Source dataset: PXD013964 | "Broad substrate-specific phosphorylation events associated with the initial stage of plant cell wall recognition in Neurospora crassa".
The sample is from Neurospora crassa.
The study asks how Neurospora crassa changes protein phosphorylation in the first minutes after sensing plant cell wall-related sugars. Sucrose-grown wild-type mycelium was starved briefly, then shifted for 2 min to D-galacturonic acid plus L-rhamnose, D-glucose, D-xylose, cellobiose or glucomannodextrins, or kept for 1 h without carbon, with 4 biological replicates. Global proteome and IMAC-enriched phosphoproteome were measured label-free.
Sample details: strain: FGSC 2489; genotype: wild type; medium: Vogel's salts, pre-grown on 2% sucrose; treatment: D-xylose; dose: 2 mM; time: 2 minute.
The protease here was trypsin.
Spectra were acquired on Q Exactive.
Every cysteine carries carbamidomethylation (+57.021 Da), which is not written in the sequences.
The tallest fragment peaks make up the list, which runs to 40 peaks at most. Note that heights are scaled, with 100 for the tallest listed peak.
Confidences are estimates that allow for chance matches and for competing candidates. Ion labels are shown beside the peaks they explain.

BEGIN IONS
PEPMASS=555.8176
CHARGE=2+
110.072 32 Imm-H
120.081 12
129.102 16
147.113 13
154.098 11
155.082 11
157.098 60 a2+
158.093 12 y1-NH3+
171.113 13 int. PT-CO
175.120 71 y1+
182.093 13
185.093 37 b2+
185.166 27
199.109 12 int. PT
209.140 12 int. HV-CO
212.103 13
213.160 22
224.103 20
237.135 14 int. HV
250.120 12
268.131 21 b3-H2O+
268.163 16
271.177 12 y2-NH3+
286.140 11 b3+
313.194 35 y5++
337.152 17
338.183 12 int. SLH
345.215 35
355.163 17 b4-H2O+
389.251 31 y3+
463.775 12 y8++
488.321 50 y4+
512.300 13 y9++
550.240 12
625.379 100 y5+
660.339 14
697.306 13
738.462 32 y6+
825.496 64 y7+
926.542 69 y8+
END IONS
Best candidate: SPTSLHVTLR - 0.99
Modifications: none | Theoretical neutral mass: 1109.6193 Da | Precursor error: +1.2 ppm | Matched intensity: 73% | Protein's organism: Neurospora crassa | Neutral mass: 1109.621 Da | Residues the ladder does not order: T8-L9